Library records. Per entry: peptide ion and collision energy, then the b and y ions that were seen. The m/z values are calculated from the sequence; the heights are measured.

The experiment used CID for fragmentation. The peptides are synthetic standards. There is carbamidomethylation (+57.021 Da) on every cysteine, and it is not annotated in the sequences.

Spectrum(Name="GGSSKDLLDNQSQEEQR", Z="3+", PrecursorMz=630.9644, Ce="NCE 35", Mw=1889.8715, ms2=[
    (202.082,2.0,"b3+"),
    (209.108,2.0,"b5++"),
    (216.614,2.0,"y3++"),
    (289.114,3.0,"b4+"),
    (303.178,21.0,"y2+"),
    (323.164,4.0,"b7++"),
    (345.164,10.0,"y5++"),
    (379.706,9.0,"b8++"),
    (388.680,17.0,"y6++"),
    (417.209,5.0,"b5+"),
    (432.220,36.0,"y3+"),
    (437.219,12.0,"b9++"),
    (452.710,20.0,"y7++"),
    (494.241,19.0,"b10++"),
    (509.731,37.0,"y8++"),
    (532.236,10.0,"b6+"),
    (558.270,95.0,"b11++"),
    (561.263,61.0,"y4+"),
    (567.245,49.0,"y9++"),
    (601.786,64.0,"b12++"),
    (623.787,3.0,"y10++"),
    (645.320,18.0,"b7+"),
    (665.815,25.0,"b13++"),
    (680.329,4.0,"y11++"),
    (689.321,69.0,"y5+"),
    (730.337,36.0,"b14++"),
    (737.842,6.0,"y12++"),
    (758.404,49.0,"b8+"),
    (776.353,100.0,"y6+"),
    (794.858,26.0,"b15++"),
    (801.890,3.0,"y13++"),
    (845.406,3.0,"y14++"),
    (858.887,28.0,"b16++"),
    (873.431,42.0,"b9+"),
    (888.922,3.0,"y15++"),
    (904.412,12.0,"y7+"),
    (917.432,3.0,"y16++"),
    (987.474,9.0,"b10+"),
    (1018.455,4.0,"y8+"),
    (1115.533,10.0,"b11+"),
    (1133.482,4.0,"y9+"),
    (1202.565,3.0,"b12+")
])

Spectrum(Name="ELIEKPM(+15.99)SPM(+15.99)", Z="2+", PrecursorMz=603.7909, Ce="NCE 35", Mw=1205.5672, ms2=[
    (243.134,27.0,"b2+"),
    (263.106,27.0,"y2+"),
    (350.138,15.0,"y3+"),
    (356.218,9.0,"b3+"),
    (426.186,4.0,"y7++"),
    (472.742,1.0,"b8++"),
    (482.728,45.0,"y8++"),
    (485.261,12.0,"b4+"),
    (497.173,100.0,"y4+"),
    (521.268,3.0,"b9++"),
    (539.270,6.0,"y9++"),
    (594.226,100.0,"y5+"),
    (613.356,2.0,"b5+"),
    (722.321,67.0,"y6+"),
    (851.364,53.0,"y7+"),
    (857.444,4.0,"b7+"),
    (944.476,10.0,"b8+"),
    (964.448,18.0,"y8+")
])

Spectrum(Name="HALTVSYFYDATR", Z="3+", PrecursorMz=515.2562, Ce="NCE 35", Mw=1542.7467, ms2=[
    (175.119,3.0,"y1+"),
    (276.167,9.0,"y2+"),
    (305.171,4.0,"b6++"),
    (313.151,21.0,"y5++"),
    (347.204,14.0,"y3+"),
    (386.685,62.0,"y6++"),
    (423.235,2.0,"b4+"),
    (460.237,58.0,"b8++"),
    (462.231,48.0,"y4+"),
    (468.217,27.0,"y7++"),
    (522.303,6.0,"b5+"),
    (541.769,46.0,"b9++"),
    (599.282,9.0,"b10++"),
    (609.336,18.0,"b6+"),
    (625.294,100.0,"y5+"),
    (634.801,10.0,"b11++"),
    (685.325,10.0,"b12++"),
    (772.362,95.0,"y6+"),
    (919.467,23.0,"b8+"),
    (935.426,3.0,"y7+")
])

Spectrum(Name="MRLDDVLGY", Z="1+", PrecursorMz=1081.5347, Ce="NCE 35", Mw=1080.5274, ms2=[
    (401.233,2.0,"b3+"),
    (516.260,46.0,"b4+"),
    (631.287,100.0,"b5+"),
    (730.355,11.0,"b6+"),
    (843.439,12.0,"b7+"),
    (900.461,21.0,"b8+"),
    (950.494,2.0,"y8+")
])

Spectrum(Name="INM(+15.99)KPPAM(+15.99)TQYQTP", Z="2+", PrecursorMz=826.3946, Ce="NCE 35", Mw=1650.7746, ms2=[
    (345.177,1.0,"y3+"),
    (375.170,7.0,"b3+"),
    (503.265,11.0,"b4+"),
    (508.240,2.0,"y4+"),
    (600.317,3.0,"b5+"),
    (636.299,3.0,"y5+"),
    (639.313,1.0,"y11++"),
    (654.310,7.0,"b11++"),
    (697.370,2.0,"b6+"),
    (712.831,4.0,"y12++"),
    (718.339,18.0,"b12++"),
    (737.346,16.0,"y6+"),
    (768.863,100.0,"b13++"),
    (769.853,26.0,"y13++"),
    (884.382,1.0,"y7+"),
    (915.443,7.0,"b8+"),
    (1016.490,4.0,"b9+"),
    (1052.472,1.0,"y9+"),
    (1144.549,10.0,"b10+"),
    (1149.525,27.0,"y10+"),
    (1277.620,2.0,"y11+"),
    (1307.612,8.0,"b11+"),
    (1435.671,4.0,"b12+")
])

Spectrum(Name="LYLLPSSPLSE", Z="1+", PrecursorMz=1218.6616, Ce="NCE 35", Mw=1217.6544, ms2=[
    (445.229,9.0,"y4+"),
    (503.323,2.0,"b4+"),
    (532.261,4.0,"y5+"),
    (600.376,2.0,"b5+"),
    (687.408,3.0,"b6+"),
    (716.346,100.0,"y7+"),
    (774.440,17.0,"b7+"),
    (829.430,33.0,"y8+"),
    (871.492,1.0,"b8+"),
    (942.514,9.0,"y9+"),
    (984.576,7.0,"b9+"),
    (1071.609,20.0,"b10+"),
    (1105.578,4.0,"y10+")
])

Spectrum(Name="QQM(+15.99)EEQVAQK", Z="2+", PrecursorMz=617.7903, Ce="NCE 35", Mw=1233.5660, ms2=[
    (257.124,10.0,"b2+"),
    (275.171,39.0,"y2+"),
    (287.171,2.0,"y5++"),
    (346.208,100.0,"y3+"),
    (351.693,4.0,"y6++"),
    (404.160,30.0,"b3+"),
    (416.214,12.0,"y7++"),
    (445.277,54.0,"y4+"),
    (489.732,30.0,"y8++"),
    (533.202,20.0,"b4+"),
    (553.761,47.0,"y9++"),
    (573.336,55.0,"y5+"),
    (662.245,10.0,"b5+"),
    (702.378,28.0,"y6+"),
    (790.304,10.0,"b6+"),
    (831.421,25.0,"y7+"),
    (889.372,2.0,"b7+"),
    (960.409,41.0,"b8+"),
    (978.456,6.0,"y8+"),
    (1088.468,19.0,"b9+"),
    (1106.515,7.0,"y9+")
])

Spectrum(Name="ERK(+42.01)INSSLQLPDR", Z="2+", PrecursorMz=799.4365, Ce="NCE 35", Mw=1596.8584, ms2=[
    (286.151,3.0,"b2+"),
    (290.146,1.0,"y2+"),
    (371.216,1.0,"y6++"),
    (387.199,16.0,"y3+"),
    (456.257,1.0,"b3+"),
    (458.248,3.0,"y8++"),
    (485.769,1.0,"b8++"),
    (500.283,13.0,"y4+"),
    (549.799,2.0,"b9++"),
    (569.341,3.0,"b4+"),
    (571.812,2.0,"y10++"),
    (628.341,8.0,"y5+"),
    (683.383,3.0,"b5+"),
    (712.381,2.0,"b12++"),
    (734.915,100.0,"y12++"),
    (741.425,7.0,"y6+"),
    (770.416,20.0,"b6+"),
    (828.457,6.0,"y7+"),
    (857.448,5.0,"b7+"),
    (915.489,12.0,"y8+"),
    (970.532,4.0,"b8+"),
    (1029.532,15.0,"y9+"),
    (1098.590,13.0,"b9+"),
    (1142.616,15.0,"y10+"),
    (1211.674,24.0,"b10+"),
    (1312.722,14.0,"y11+"),
    (1423.754,53.0,"b12+"),
    (1468.823,1.0,"y12+")
])

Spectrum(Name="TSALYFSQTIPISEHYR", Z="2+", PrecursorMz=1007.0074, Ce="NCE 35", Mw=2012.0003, ms2=[
    (338.182,1.0,"y2+"),
    (475.241,4.0,"y3+"),
    (536.271,1.0,"b5+"),
    (604.284,2.0,"y4+"),
    (665.841,3.0,"y11++"),
    (683.340,3.0,"b6+"),
    (691.316,11.0,"y5+"),
    (804.400,1.0,"y6+"),
    (820.907,4.0,"y13++"),
    (877.449,3.0,"y14++"),
    (898.430,2.0,"b8+"),
    (901.453,100.0,"y7+"),
    (912.968,2.0,"y15++"),
    (1014.537,10.0,"y8+"),
    (1112.562,4.0,"b10+"),
    (1115.584,13.0,"y9+"),
    (1243.643,6.0,"y10+"),
    (1330.675,14.0,"y11+"),
    (1477.743,11.0,"y12+"),
    (1640.807,3.0,"y13+"),
    (1675.833,2.0,"b15+"),
    (1838.896,2.0,"b16+")
])

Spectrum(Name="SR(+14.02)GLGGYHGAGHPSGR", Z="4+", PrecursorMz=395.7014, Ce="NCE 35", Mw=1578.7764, ms2=[
    (158.092,1.0,"b3++"),
    (175.119,2.0,"y1+"),
    (185.100,2.0,"y5+++"),
    (208.616,100.0,"y4++"),
    (232.140,5.0,"y2+"),
    (258.156,1.0,"b2+"),
    (277.146,3.0,"y5++"),
    (292.479,23.0,"y9+++"),
    (305.656,2.0,"y6++"),
    (315.178,1.0,"b3+"),
    (319.172,35.0,"y3+"),
    (324.167,2.0,"b10+++"),
    (341.175,3.0,"y7++"),
    (346.834,2.0,"y10+++"),
    (365.841,3.0,"y11+++"),
    (369.686,42.0,"y8++"),
    (384.848,3.0,"y12+++"),
    (388.860,36.0,"b12+++"),
    (416.225,42.0,"y4+"),
    (421.717,14.0,"b8++"),
    (422.543,1.0,"y13+++"),
    (428.262,2.0,"b4+"),
    (438.215,14.0,"y9++"),
    (441.550,2.0,"y14+++"),
    (450.228,8.0,"b9++"),
    (469.229,1.0,"b15+++"),
    (485.283,5.0,"b5+"),
    (498.255,2.0,"y15+++"),
    (514.257,39.0,"b11++"),
    (542.305,6.0,"b6+"),
    (576.768,2.0,"y12++"),
    (582.786,100.0,"b12++"),
    (610.306,1.0,"y6+"),
    (705.368,14.0,"b7+"),
    (842.427,1.0,"b8+"),
    (1027.507,2.0,"b11+")
])

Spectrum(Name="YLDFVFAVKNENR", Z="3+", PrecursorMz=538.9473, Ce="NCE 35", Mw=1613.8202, ms2=[
    (277.155,11.1,"b2+"),
    (289.162,1.1,"y2+"),
    (392.182,3.3,"b3+"),
    (415.728,2.2,"y7++"),
    (489.262,4.4,"y8++"),
    (532.247,1.1,"y4+"),
    (612.330,10.0,"y10++"),
    (660.342,2.2,"y5+"),
    (669.844,100.0,"y11++"),
    (726.386,20.0,"y12++"),
    (830.448,1.1,"y7+")
])